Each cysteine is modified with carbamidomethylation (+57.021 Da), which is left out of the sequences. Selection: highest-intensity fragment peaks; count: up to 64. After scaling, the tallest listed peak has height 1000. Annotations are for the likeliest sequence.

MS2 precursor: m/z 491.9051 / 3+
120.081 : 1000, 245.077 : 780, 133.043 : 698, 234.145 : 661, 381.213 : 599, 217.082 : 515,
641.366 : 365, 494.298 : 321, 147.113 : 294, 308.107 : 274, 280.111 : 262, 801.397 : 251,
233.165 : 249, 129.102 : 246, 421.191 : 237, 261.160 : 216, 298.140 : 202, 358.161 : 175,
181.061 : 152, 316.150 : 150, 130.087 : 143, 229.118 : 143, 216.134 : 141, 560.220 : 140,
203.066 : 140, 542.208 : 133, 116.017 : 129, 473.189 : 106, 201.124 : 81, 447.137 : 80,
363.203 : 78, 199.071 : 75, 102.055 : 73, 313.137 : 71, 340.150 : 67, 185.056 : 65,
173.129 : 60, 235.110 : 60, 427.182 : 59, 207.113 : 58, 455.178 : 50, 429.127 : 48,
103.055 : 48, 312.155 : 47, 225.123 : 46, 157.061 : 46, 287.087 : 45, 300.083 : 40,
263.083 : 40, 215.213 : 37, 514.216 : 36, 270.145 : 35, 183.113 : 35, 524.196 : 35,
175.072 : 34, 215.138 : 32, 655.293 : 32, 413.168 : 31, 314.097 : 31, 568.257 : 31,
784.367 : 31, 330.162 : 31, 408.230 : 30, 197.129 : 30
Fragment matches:
102.055 → immonium E
120.081 → immonium F
129.102 → y(1)-H2O+
130.087 → y(1)-NH3+
133.043 → immonium C(cam)
147.113 → y(1)+
173.129 → internal SL-CO
175.072 → internal DS-CO
183.113 → internal SL-H2O
185.056 → internal DS-H2O
201.124 → internal SL
203.066 → internal DS
207.113 → internal FS-CO
216.134 → y(2)-H2O+
217.082 → a(2)+
229.118 → internal ID
233.165 → internal FL-CO
234.145 → y(2)+
235.110 → internal FS
245.077 → b(2)+
261.160 → internal FL
280.111 → internal CF-CO
298.140 → internal IDS-H2O
308.107 → internal CF
316.150 → internal IDS
330.162 → a(3)+
340.150 → b(3)-H2O+
358.161 → b(3)+
363.203 → y(3)-H2O+
381.213 → y(3)+
408.230 → internal FLF
421.191 → internal LCF
455.178 → b(4)-H2O+
473.189 → b(4)+
494.298 → y(4)+
542.208 → b(5)-H2O+
560.220 → b(5)+
568.257 → internal CFLF
641.366 → y(5)+
655.293 → b(6)-H2O+
784.367 → y(6)-NH3+
801.397 → y(6)+
Proposed sequence: DEIDSLCFLFSK [99%]
Theoretical neutral mass: 1472.6857 Da | Precursor error: +5.2 ppm | Intensity explained: 89% | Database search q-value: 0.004 | Termini: one end was not made by the enzyme

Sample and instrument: The digesting enzyme was trypsin. MS instrument: Q Exactive.